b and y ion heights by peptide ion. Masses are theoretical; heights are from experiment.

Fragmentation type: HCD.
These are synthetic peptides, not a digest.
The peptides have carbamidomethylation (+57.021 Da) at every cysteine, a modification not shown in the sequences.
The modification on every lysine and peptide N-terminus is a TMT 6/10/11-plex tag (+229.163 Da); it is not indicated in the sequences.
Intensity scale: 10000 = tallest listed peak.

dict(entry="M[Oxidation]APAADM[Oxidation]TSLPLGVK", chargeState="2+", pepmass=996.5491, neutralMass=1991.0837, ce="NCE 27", msms=[(376.276,6899,"y1"),(377.206,3899,"b1"),(448.243,6201,"b2"),(475.344,1000,"y2"),(532.366,3899,"y3"),(545.295,200,"b3"),(616.333,900,"b4"),(645.450,200,"y4"),(687.370,1000,"b5"),(742.502,10000,"y5"),(772.931,1300,"y13 2+"),(802.397,2700,"b6"),(808.450,900,"y14 2+"),(855.586,900,"y6"),(942.619,1200,"y7"),(1043.666,400,"y8"),(1050.480,200,"b8"),(1137.512,300,"b9"),(1190.702,900,"y9"),(1250.596,1100,"b10"),(1305.729,300,"y10"),(1376.766,200,"y11"),(1460.733,100,"b12"),(1544.856,400,"y13"),(1616.823,100,"b14")])

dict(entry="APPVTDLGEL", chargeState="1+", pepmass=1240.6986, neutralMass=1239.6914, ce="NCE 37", msms=[(301.207,10000,"b1"),(318.166,200,"y3"),(398.260,3000,"b2"),(431.250,200,"y4"),(594.381,1300,"b4"),(647.325,200,"y6"),(695.429,500,"b5"),(810.456,3301,"b6"),(843.446,600,"y8"),(923.540,300,"b7"),(940.499,4600,"y9"),(980.561,300,"b8"),(1109.604,400,"b9")])

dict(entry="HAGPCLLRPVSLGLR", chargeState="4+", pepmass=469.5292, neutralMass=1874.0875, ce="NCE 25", msms=[(175.119,600,"y1"),(184.118,700,"b1 2+"),(219.637,1100,"b2 2+"),(229.658,100,"y4 2+"),(248.147,3301,"b3 2+"),(288.203,100,"y2"),(296.674,300,"b4 2+"),(345.224,800,"y3"),(367.229,3201,"b1"),(371.235,200,"y7 2+"),(376.689,1700,"b5 2+"),(378.885,700,"b8 3+"),(428.592,100,"y11 3+"),(433.231,500,"b6 2+"),(438.266,1600,"b2"),(444.259,400,"b10 3+"),(449.285,700,"y8 2+"),(460.943,10000,"y12 3+"),(473.269,400,"b11 3+"),(479.950,1600,"y13 3+"),(489.773,100,"b7 2+"),(495.288,5400,"b3"),(503.629,700,"y14 3+"),(505.827,3301,"y9 2+"),(529.971,200,"b13 3+"),(545.341,1300,"y5"),(562.369,5400,"y10 2+"),(567.824,300,"b8 2+"),(642.384,5601,"y11 2+"),(644.409,100,"y6"),(665.884,200,"b10 2+"),(690.911,5298,"y12 2+"),(709.400,500,"b11 2+"),(719.422,1400,"y13 2+"),(741.462,800,"y7"),(752.371,100,"b5"),(754.940,300,"y14 2+"),(794.453,500,"b13 2+")])

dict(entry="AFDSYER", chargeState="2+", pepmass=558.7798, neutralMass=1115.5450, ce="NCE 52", msms=[(175.119,10000,"y1"),(301.207,4099,"b1"),(304.162,600,"y2"),(448.276,1400,"b2"),(467.225,200,"y3"),(554.257,2000,"y4"),(563.303,6099,"b3"),(650.335,900,"b4"),(669.284,200,"y5")])

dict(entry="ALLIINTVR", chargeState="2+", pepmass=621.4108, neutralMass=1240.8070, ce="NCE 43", msms=[(175.119,7300,"y1"),(274.187,1300,"y2"),(301.207,5601,"b1"),(375.235,700,"y3"),(414.291,5898,"b2"),(489.278,700,"y4"),(527.375,10000,"b3"),(602.362,1000,"y5"),(640.460,8501,"b4"),(715.446,1100,"y6"),(753.544,2300,"b5"),(828.530,1400,"y7"),(867.586,1100,"b6"),(941.614,1200,"y8"),(968.634,300,"b7")])

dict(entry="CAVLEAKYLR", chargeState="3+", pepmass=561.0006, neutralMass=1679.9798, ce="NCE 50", msms=[(175.119,10000,"y1"),(288.203,1200,"y2"),(390.201,9502,"b1"),(440.284,300,"y5 2+"),(451.266,1000,"y3"),(461.238,9800,"b2"),(560.306,8101,"b3"),(615.868,300,"b7 2+"),(646.400,400,"y9 2+"),(673.390,2900,"b4"),(802.433,3301,"b5"),(873.470,1000,"b6"),(879.561,600,"y5"),(1008.604,600,"y6"),(1121.688,700,"y7"),(1220.756,400,"y8"),(1291.794,400,"y9")])

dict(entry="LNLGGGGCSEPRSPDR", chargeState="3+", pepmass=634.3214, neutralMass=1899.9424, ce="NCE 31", msms=[(175.119,6201,"y1"),(343.254,900,"b1"),(364.196,6802,"y6 2+"),(387.199,300,"y3"),(457.297,900,"b2"),(472.233,200,"y8 2+"),(474.231,400,"y4"),(570.381,500,"b3"),(627.403,500,"b4"),(637.781,100,"y12 2+"),(666.292,1100,"y13 2+"),(684.424,500,"b5"),(714.367,500,"b12 2+"),(722.833,500,"y14 2+"),(727.385,400,"y6"),(741.446,500,"b6"),(757.883,300,"b13 2+"),(779.855,2300,"y15 2+"),(798.467,800,"b7"),(863.923,10000,"b15 2+"),(958.498,400,"b8"),(1045.530,400,"b9"),(1174.572,2800,"b10")])